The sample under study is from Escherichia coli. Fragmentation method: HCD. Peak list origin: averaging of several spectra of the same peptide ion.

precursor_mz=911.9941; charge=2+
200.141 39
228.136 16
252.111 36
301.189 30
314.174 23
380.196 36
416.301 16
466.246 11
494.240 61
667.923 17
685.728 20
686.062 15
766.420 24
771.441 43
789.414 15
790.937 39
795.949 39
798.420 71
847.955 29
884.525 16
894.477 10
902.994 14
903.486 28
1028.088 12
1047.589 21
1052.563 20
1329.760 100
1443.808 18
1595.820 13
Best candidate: LEHNPGKYIPEELRK - very high
PTMs: none
Intensity explained: 55%
Bond coverage: 7 of 14
Annotation: y11 = 1329.76; b4 = 494.24; y6 = 771.44; y13(2+) = 790.94; internal-HN = 252.11; b3 = 380.20; p-17(2+) = 903.49; y8 = 1047.59; b9 = 1052.56; y12 = 1443.81; y3 = 416.30; y7 = 884.53; p-18(2+) = 902.99; a4 = 466.25